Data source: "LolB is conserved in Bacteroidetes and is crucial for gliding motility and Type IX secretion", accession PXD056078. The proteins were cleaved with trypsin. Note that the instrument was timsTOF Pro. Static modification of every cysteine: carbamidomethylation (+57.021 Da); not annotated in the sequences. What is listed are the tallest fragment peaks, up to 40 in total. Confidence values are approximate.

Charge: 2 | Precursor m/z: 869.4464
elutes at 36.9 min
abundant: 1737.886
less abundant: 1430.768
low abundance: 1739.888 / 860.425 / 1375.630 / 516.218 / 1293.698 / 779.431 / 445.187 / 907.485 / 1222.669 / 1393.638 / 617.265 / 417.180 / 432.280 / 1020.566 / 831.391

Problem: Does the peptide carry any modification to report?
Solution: No, there is none to report.

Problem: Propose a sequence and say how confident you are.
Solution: SGYHATTIQAFESVVK
Est. probability: 0.99

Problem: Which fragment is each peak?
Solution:
432.280 y4
445.187 b4
516.218 b5
617.265 b6
779.431 y7
831.391 b8
860.425 prec-H2O(2+)
907.485 y8
1020.566 y9
1222.669 y11
1293.698 y12
1375.630 b13-H2O
1393.638 b13
1430.768 y13

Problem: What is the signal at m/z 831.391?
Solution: The ion at m/z 831.391 is b8, corresponding to the first 8 residues (SGYHATTI), charge 1+.